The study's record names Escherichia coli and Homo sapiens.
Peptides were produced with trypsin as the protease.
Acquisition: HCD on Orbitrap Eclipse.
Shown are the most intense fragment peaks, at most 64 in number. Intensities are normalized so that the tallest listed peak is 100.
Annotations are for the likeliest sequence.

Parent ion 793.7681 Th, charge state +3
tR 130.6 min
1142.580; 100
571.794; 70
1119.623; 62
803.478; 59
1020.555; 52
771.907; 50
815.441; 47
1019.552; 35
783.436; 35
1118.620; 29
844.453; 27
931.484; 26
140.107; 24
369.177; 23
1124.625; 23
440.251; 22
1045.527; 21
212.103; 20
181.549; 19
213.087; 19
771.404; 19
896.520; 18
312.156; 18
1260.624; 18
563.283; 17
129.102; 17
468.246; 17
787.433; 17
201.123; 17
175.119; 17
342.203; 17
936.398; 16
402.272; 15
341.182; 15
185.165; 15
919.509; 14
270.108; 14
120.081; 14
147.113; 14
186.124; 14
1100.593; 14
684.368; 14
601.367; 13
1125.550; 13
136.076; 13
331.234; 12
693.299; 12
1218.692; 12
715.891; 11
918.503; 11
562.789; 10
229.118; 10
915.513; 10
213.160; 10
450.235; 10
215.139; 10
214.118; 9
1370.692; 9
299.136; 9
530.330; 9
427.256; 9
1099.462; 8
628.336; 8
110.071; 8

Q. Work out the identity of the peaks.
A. 147.11 -> y1, 331.23 -> y2, 402.27 -> y3, 530.33 -> y4, 601.37 -> y5, 787.43 -> y7, 844.45 -> y8, 931.48 -> y9, 1045.53 -> y10, 1142.58 -> y11, 571.79 -> y11 2+, 628.34 -> y12 2+, 1370.69 -> y13, 213.16 -> b2, 684.37 -> b8, 783.44 -> b9, 896.52 -> b10, 1124.63 -> b12, 129.10 -> y1-H2O, 1125.55 -> y11-NH3, 562.79 -> y11-H2O 2+, 563.28 -> y11-NH3 2+, 918.50 -> y18-H2O 2+, 185.17 -> a2, 299.14 -> int(PNS), 342.20 -> int(LLD)

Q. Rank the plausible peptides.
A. LVGQGASAVLLDLPNSGGEAQAK(+56.03)K, probability 90%

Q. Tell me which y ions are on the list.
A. y1, y2, y3, y4, y5, y7, y8, y9, y10, y11, y12 and y13.